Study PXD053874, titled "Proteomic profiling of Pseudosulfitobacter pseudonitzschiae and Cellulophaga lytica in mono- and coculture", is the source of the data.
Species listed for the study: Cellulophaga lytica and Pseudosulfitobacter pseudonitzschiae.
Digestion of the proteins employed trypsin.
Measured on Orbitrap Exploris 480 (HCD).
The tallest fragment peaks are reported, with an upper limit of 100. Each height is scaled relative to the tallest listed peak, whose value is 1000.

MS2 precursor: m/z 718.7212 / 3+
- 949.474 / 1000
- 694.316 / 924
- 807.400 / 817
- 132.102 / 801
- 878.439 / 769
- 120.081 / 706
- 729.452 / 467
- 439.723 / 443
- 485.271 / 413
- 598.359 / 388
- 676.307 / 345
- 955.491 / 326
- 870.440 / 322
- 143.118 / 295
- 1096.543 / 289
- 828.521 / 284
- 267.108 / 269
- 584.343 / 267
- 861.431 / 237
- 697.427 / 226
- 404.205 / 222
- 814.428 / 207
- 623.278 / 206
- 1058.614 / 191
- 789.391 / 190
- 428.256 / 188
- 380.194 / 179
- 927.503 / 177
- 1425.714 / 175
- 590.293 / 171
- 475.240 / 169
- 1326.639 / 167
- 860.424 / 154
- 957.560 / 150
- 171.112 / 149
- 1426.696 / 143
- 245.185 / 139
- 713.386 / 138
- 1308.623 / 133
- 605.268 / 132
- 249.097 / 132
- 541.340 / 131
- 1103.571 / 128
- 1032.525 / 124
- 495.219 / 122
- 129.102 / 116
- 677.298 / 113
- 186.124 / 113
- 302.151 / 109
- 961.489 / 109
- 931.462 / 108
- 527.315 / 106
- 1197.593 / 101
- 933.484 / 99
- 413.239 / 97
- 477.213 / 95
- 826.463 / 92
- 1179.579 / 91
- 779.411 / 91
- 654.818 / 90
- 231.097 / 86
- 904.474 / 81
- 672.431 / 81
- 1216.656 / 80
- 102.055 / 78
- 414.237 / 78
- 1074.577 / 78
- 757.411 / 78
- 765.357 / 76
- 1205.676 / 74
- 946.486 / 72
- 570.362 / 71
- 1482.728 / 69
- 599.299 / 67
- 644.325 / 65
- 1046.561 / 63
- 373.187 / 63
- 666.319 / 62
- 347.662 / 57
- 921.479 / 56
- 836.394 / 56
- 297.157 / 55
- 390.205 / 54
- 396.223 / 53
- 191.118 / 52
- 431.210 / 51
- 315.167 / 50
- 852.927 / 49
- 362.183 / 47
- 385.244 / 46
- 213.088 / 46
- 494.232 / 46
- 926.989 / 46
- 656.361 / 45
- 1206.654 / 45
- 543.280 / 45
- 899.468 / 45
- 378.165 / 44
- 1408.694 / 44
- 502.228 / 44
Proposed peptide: EHLDQAIAAFTEVGKELGII [99%]
Molecular formula: C97H156N24O31 | Monoisotopic mass: 2153.1368 Da | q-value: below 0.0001 | Source protein: 2-amino-3-ketobutyrate coenzyme A ligase (kbl, F0RGP3) | Protein positions: 378-397 | Measured neutral mass: 2153.142 Da | Order not shown by the fragments: E1-H2, K15-E16, L17-G18
Matched peaks:
ion	m/z
b9	949.474
b6	694.316
b7	807.400
y1	132.102
b8	878.439
immonium F	120.081
y7	729.452
b8++	439.723
b6-H2O	676.307
b18++	955.491
b16++	870.440
int. LG-CO	143.118
b10	1096.543
y8	828.521
b2	267.108
b16-H2O++	861.431
b7++	404.205
b5	623.278
y10	1058.614
b7-H2O	789.391
b3	380.194
b13	1425.714
b11-H2O++	590.293
b9++	475.240
b12	1326.639
b8-H2O	860.424
y9	957.560
int. LG	171.112
y2	245.185
b12-H2O	1308.623
b5-H2O	605.268
b2-H2O	249.097
b4	495.219
int. GK	186.124
b9-H2O	931.462
b11	1197.593
int. ELGI	413.239
b4-H2O	477.213
b11-H2O	1179.579
a7	779.411
b12-H2O++	654.818
int. TE	231.097
y6	672.431
a1	102.055
int. EVGK	414.237
y11	1205.676
b18-H2O++	946.486
b14	1482.728
b11++	599.299
a6	666.319
b6++	347.662
a9	921.479
int. GKE-H2O	297.157
b8-NH3++	431.210
int. GKE	315.167
b3-H2O	362.183
int. TE-H2O	213.088
int. FTE	378.165